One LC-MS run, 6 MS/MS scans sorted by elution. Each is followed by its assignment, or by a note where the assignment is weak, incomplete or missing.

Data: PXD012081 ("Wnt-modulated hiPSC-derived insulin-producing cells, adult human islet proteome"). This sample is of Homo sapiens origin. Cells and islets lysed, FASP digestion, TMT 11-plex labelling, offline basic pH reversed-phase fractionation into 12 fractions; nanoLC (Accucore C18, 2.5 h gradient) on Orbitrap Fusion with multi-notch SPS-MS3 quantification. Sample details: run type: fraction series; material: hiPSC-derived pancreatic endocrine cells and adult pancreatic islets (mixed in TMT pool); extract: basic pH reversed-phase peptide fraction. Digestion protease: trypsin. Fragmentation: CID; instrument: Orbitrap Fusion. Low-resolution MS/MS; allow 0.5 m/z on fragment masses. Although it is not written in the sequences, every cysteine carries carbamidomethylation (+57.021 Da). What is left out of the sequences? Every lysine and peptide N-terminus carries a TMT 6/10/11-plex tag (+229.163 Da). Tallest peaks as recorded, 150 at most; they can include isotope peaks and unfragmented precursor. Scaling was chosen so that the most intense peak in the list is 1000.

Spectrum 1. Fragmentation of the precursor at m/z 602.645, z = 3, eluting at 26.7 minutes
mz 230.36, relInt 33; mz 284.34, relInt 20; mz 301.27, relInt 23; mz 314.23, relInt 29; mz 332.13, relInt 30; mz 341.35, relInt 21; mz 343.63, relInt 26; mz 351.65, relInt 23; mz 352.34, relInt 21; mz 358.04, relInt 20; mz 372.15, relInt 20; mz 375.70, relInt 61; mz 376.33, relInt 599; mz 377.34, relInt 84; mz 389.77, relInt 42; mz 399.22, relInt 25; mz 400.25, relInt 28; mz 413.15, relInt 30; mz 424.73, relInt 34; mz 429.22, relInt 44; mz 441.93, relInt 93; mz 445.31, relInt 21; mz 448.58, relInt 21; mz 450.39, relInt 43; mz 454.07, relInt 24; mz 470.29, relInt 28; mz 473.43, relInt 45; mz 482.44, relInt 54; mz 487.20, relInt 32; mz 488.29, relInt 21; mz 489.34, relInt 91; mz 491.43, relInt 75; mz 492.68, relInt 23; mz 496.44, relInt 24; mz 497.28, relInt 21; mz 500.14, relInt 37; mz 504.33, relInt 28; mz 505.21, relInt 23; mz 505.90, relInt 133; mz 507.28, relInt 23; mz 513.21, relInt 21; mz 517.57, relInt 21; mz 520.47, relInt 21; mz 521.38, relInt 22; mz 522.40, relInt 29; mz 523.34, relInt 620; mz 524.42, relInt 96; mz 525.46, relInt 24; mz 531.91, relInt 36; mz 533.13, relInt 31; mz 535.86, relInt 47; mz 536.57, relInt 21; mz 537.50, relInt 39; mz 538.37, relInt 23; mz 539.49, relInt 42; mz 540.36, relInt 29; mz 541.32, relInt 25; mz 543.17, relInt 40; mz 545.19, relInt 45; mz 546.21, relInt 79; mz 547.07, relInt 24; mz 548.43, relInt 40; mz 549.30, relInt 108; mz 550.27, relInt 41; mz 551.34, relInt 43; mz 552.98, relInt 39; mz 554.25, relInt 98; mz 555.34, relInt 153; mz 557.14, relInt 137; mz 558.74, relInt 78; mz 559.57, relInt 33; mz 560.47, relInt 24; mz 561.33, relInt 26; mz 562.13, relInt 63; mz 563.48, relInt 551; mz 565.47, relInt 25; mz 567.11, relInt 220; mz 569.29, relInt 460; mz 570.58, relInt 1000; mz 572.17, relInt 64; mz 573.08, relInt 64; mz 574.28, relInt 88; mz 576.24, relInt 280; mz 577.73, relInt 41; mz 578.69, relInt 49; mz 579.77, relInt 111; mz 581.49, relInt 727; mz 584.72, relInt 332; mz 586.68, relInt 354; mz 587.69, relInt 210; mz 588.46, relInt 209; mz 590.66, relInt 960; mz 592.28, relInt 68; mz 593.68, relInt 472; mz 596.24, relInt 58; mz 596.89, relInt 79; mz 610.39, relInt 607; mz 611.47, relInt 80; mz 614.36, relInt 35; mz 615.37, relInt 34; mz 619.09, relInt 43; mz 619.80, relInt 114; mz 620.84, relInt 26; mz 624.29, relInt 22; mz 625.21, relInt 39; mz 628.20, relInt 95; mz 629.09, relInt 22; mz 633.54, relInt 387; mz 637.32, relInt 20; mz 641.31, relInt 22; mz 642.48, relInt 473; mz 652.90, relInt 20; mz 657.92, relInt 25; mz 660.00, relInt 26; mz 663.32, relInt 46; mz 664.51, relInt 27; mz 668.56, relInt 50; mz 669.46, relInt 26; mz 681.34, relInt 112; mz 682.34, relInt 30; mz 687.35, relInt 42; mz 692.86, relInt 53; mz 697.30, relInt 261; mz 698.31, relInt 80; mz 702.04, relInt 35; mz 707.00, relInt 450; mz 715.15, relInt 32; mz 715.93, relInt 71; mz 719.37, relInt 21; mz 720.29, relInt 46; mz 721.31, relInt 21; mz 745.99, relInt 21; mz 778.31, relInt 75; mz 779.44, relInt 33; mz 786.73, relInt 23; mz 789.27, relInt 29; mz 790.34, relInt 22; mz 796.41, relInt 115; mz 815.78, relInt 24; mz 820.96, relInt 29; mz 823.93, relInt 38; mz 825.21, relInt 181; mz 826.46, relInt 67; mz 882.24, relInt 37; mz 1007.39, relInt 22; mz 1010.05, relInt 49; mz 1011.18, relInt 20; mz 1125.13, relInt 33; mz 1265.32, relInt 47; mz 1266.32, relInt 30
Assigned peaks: none
Top candidate: no peptide assigned

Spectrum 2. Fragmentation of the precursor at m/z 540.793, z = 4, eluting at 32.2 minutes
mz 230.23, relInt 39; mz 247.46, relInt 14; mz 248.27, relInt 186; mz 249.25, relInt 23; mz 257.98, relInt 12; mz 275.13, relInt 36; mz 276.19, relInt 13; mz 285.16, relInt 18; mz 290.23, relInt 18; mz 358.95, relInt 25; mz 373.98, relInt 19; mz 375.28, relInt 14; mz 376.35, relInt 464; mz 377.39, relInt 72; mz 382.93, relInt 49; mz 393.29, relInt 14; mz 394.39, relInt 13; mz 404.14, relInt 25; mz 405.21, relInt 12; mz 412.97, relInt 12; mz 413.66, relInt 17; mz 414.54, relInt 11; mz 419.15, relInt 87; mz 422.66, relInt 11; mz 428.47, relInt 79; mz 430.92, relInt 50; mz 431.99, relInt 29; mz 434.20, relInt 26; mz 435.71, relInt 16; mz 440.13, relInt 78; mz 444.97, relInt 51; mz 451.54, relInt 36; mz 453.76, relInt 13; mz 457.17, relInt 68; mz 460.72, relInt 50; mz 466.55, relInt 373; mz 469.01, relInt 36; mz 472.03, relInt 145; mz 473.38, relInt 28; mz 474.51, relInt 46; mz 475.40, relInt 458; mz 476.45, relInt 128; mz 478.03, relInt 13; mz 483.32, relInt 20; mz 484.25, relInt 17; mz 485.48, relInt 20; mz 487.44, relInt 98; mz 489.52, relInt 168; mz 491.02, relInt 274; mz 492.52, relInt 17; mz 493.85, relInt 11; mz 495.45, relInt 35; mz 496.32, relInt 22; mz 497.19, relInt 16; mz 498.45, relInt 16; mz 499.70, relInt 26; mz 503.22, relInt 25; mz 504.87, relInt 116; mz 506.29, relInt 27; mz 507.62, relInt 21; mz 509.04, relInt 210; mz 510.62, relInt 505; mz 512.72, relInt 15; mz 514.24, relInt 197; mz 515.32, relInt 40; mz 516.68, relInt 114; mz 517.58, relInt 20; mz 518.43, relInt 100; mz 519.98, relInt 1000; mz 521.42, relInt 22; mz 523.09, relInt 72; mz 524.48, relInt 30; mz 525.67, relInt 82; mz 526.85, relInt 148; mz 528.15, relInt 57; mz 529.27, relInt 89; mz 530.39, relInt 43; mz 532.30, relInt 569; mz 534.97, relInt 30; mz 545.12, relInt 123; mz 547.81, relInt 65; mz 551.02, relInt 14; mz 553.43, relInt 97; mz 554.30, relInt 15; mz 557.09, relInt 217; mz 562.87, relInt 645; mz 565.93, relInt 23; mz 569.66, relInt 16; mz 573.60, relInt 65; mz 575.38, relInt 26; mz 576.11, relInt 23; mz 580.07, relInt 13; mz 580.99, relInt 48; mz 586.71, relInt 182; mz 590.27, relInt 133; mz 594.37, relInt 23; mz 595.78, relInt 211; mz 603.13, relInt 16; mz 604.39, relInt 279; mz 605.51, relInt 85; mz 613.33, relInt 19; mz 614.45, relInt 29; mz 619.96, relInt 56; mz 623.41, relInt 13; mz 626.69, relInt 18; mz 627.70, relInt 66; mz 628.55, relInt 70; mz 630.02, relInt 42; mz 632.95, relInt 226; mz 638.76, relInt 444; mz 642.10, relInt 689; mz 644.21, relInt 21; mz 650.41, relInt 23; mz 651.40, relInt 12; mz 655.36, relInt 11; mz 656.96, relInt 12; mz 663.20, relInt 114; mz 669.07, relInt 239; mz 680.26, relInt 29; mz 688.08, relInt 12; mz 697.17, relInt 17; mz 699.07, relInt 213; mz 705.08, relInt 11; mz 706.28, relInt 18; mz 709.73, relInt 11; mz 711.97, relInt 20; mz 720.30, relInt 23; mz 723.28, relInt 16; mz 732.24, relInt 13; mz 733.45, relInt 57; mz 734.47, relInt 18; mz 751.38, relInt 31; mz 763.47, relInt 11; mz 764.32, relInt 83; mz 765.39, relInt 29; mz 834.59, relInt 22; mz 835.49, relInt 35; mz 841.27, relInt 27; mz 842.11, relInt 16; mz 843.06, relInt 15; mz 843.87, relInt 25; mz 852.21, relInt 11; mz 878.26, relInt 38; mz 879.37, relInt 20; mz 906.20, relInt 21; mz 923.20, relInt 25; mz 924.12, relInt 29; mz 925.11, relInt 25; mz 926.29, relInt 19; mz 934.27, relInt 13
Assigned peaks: none
Top candidate: no confident match

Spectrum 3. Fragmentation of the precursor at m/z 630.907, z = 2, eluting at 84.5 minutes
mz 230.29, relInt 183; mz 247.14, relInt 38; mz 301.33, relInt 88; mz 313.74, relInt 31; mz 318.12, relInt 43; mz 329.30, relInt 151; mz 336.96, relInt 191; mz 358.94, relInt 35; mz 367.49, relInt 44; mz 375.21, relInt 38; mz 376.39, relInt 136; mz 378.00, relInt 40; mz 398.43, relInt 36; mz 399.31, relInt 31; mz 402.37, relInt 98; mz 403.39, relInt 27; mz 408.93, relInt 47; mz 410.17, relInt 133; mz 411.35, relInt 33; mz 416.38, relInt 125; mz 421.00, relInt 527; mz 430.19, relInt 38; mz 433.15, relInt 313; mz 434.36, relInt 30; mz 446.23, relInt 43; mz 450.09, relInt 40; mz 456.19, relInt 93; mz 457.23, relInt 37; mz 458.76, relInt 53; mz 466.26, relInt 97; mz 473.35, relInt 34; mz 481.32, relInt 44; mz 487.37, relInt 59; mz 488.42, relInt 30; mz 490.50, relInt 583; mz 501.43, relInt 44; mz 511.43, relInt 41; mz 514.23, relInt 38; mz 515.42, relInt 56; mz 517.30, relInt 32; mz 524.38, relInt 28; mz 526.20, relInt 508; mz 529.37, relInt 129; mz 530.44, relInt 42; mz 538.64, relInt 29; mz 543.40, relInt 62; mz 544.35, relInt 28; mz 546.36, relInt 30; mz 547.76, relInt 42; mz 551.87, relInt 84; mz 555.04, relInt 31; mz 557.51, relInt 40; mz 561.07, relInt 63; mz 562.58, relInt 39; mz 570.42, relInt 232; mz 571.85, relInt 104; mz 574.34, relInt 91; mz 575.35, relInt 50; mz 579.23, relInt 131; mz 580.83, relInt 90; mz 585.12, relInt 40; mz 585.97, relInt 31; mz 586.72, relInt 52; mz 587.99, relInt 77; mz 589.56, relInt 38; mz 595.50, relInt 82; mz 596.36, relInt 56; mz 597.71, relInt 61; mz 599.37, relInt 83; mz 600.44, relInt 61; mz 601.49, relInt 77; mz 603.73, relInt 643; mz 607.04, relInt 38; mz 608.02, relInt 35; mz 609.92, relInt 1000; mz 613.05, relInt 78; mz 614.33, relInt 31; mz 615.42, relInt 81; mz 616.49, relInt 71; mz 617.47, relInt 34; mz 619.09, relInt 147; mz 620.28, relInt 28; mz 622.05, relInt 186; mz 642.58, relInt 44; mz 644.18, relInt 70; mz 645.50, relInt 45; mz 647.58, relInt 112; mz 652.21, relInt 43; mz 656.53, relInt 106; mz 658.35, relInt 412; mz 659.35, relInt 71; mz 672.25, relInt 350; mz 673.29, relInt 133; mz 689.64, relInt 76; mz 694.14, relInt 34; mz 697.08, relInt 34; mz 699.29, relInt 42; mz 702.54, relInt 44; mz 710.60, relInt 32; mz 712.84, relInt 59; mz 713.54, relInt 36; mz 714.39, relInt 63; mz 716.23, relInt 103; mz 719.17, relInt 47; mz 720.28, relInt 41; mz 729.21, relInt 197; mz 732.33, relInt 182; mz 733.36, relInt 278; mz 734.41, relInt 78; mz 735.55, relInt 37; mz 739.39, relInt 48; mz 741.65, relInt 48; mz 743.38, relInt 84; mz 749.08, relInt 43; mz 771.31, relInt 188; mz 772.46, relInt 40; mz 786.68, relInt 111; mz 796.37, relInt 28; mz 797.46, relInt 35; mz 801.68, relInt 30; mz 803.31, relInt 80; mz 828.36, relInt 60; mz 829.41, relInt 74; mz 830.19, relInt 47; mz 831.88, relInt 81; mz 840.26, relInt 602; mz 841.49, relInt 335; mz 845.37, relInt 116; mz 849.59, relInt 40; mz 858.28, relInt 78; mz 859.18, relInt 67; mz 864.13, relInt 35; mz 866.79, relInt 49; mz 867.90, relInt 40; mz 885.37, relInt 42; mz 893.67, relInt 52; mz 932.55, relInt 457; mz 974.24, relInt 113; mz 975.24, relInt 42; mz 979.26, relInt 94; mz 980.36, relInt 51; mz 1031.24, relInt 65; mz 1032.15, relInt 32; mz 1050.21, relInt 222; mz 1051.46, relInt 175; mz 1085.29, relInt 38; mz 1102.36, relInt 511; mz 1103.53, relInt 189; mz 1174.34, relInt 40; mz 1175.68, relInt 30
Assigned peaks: {"376.39": "y1 +K", "732.33": "y4 +EAR", "416.38": "y5^2+ +V", "430.19": "b2 +LS", "529.37": "b3 +V", "658.35": "b4 +E", "729.21": "b5 +A", "885.37": "b6 +R", "714.39": "y4-H2O", "402.37": "a2", "622.05": "prec-H2O^2+", "530.44": "b3 isotope", "659.35": "b4 isotope"}
Top candidate: LSVEARK (50%)

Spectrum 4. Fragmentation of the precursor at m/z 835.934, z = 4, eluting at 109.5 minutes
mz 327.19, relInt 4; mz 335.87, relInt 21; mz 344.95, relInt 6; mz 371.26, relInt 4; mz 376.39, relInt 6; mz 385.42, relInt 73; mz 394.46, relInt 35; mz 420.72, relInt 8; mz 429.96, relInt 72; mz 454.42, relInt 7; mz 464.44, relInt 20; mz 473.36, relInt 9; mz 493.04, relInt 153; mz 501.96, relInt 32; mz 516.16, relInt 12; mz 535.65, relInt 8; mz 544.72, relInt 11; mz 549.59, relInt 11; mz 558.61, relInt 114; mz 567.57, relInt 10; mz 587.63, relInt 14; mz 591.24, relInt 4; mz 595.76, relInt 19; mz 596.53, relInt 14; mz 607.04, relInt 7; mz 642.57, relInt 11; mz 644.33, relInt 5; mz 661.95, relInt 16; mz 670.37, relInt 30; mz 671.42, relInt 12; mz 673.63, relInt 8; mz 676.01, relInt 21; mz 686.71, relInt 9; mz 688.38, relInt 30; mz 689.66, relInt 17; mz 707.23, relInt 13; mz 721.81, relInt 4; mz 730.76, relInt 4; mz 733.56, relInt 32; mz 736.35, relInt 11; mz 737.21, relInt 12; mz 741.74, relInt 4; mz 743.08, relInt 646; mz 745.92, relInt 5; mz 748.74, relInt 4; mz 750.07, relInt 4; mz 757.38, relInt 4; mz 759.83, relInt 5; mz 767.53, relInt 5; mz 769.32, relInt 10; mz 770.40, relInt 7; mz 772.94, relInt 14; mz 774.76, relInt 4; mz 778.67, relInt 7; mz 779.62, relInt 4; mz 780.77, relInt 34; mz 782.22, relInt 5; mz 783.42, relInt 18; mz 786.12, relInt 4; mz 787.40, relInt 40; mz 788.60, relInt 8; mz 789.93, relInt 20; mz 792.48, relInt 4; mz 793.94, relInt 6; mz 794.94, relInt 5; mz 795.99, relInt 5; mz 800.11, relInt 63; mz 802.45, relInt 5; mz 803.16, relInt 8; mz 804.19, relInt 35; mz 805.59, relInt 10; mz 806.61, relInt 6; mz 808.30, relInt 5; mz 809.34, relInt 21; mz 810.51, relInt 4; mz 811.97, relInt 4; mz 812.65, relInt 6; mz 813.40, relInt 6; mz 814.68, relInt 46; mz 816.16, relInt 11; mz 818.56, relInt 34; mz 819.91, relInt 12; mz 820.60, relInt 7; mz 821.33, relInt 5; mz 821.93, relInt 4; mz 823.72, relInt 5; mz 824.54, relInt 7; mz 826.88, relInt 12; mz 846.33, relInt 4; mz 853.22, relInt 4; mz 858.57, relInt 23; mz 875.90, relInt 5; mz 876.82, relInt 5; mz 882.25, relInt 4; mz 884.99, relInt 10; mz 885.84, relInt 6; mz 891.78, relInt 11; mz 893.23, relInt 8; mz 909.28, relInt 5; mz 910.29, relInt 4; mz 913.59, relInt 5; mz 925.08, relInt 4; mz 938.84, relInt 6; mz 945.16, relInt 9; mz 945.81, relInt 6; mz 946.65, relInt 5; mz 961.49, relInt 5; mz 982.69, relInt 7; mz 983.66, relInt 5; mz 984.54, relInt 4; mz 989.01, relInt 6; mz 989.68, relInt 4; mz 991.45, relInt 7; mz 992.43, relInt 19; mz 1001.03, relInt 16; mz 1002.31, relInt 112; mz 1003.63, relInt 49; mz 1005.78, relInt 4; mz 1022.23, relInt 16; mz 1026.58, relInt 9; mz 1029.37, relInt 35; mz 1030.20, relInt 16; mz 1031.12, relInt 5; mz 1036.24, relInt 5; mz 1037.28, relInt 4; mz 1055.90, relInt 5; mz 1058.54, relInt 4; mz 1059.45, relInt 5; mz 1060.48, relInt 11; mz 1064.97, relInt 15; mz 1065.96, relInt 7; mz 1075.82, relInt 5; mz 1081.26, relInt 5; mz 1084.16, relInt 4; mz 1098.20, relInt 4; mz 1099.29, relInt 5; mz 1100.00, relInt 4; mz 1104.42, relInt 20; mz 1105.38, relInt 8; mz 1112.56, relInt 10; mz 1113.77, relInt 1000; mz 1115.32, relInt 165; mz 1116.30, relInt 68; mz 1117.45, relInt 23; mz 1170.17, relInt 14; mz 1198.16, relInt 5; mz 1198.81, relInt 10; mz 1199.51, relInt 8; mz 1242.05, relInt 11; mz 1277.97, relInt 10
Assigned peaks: none
Top candidate: not identified

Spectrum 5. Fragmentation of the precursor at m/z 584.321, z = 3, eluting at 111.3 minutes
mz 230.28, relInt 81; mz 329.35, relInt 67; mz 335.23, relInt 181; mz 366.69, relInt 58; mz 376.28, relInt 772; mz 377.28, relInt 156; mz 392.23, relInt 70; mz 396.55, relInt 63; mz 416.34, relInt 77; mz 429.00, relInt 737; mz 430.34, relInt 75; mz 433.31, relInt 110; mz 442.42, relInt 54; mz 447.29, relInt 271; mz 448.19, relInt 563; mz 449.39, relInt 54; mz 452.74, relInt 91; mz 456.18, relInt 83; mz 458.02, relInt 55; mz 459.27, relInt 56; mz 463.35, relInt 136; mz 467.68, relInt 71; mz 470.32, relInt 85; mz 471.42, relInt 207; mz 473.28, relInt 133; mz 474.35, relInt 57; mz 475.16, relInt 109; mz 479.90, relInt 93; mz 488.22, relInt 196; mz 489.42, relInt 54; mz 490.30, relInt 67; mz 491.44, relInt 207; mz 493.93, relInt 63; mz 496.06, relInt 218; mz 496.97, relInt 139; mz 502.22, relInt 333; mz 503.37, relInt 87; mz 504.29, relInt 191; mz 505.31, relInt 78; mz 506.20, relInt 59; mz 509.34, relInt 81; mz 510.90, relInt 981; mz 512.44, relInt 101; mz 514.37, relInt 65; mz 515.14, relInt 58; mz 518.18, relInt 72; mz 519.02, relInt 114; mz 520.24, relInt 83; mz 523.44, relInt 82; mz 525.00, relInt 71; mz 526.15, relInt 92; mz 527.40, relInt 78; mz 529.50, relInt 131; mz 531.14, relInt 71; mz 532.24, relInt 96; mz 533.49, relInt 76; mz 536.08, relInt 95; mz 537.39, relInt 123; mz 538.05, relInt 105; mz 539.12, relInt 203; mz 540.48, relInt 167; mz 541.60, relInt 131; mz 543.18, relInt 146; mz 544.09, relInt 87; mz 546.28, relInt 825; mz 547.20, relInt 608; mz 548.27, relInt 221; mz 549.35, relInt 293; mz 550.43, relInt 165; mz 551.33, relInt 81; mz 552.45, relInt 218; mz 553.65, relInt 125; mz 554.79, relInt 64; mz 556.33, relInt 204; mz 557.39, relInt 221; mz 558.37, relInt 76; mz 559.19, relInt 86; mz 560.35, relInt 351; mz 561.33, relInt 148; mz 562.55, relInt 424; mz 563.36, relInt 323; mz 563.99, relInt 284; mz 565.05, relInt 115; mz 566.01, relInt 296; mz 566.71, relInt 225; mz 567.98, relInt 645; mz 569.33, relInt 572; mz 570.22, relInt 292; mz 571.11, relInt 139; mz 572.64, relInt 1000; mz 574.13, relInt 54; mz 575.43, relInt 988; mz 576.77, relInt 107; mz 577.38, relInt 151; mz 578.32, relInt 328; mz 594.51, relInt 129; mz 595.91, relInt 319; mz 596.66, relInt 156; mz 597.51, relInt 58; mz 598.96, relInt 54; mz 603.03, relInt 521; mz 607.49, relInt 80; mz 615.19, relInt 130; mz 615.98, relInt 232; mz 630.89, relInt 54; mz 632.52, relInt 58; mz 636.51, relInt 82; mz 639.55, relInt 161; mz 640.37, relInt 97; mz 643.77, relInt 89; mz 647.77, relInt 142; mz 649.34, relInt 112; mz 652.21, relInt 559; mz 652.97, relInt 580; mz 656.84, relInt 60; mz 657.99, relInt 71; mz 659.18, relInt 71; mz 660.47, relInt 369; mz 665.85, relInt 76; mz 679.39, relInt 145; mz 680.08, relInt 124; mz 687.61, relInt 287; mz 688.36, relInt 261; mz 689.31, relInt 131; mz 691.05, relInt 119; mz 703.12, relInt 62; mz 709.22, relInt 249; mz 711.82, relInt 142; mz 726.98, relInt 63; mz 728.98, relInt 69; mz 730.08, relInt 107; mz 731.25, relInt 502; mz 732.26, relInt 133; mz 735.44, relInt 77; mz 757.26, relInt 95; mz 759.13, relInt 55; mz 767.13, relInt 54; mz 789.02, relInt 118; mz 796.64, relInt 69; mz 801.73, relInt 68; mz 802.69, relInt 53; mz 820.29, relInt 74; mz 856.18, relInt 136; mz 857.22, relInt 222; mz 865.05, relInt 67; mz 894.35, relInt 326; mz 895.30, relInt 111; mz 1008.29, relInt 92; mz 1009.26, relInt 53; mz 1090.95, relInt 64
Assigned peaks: {"335.23": "y2 +CR", "448.19": "y3 +L", "547.20": "y4 +V", "660.47": "y5 +I", "731.25": "y6 +A", "894.35": "y7 +Y", "502.22": "b3 +TGN", "429.00": "b6^2+ +LNQ", "510.90": "b7^2+ +Y", "546.28": "b8^2+ +A", "603.03": "b9^2+ +I", "652.21": "b10^2+ +V", "789.02": "b12^2+ +LC", "578.32": "prec-H2O^3+", "503.37": "b3 isotope", "548.27": "y4 isotope", "732.26": "y6 isotope", "895.30": "y7 isotope"}
Top candidate: TGNLNQYAIVLCR (90%)
Monoisotopic mass: 1749.9399 Da
Backbone bonds with an ion: 8 of 12
Taxon: Homo sapiens

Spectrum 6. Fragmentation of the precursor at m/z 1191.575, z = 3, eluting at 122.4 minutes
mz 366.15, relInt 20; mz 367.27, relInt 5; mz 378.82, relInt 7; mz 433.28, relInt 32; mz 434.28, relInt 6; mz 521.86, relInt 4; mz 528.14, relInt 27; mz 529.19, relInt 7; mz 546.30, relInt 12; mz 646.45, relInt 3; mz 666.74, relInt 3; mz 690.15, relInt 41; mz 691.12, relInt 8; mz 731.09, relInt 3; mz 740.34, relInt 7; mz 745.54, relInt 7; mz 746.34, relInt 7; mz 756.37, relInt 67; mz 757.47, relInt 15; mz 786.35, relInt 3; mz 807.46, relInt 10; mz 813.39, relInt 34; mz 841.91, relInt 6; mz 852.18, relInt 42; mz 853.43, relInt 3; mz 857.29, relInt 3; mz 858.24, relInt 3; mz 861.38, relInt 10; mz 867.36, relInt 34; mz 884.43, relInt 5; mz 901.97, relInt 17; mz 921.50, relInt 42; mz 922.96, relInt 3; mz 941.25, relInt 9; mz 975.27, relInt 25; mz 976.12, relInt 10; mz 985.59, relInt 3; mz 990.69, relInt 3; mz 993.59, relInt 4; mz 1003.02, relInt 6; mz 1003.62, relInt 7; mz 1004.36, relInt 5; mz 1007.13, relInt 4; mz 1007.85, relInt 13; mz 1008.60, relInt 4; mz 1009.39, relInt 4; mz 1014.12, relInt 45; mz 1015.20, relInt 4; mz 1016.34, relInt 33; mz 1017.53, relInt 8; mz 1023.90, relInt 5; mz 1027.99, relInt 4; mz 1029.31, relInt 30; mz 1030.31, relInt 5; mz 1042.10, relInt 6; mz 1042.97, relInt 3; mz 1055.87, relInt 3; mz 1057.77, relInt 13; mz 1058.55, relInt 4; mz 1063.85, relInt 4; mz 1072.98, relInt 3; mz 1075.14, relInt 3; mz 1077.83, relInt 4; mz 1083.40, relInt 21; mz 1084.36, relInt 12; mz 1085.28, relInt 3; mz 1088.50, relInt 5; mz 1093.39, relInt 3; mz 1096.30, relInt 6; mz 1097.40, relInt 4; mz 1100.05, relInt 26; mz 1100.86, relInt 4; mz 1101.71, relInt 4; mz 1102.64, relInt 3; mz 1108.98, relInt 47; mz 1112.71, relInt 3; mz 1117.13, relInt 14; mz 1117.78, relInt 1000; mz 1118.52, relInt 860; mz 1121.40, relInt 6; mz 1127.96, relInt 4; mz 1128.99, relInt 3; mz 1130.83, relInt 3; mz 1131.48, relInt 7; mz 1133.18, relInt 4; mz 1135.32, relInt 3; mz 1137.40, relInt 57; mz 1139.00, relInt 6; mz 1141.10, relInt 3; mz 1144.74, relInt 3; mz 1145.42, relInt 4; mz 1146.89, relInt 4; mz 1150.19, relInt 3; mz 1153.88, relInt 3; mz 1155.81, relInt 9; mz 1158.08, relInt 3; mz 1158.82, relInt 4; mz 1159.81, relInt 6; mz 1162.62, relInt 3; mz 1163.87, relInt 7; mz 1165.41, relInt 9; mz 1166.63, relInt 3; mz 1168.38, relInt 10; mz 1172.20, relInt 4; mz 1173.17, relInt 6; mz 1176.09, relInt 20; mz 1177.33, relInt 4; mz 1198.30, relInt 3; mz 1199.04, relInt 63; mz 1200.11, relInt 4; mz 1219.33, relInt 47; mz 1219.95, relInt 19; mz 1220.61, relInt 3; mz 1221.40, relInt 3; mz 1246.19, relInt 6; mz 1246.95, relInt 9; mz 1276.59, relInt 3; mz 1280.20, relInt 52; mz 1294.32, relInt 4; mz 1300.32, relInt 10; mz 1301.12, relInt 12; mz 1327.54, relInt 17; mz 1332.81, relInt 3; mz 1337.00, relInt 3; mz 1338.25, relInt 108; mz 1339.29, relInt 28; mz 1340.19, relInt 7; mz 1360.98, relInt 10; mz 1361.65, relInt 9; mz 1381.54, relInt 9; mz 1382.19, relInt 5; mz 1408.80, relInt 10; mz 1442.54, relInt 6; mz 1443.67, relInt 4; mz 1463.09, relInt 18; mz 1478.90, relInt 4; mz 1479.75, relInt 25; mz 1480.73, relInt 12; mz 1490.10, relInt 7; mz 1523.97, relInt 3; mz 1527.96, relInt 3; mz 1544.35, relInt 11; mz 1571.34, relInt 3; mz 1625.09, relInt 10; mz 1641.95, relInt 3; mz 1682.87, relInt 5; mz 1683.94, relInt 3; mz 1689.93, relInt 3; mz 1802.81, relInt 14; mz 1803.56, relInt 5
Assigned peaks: none
Top candidate: none found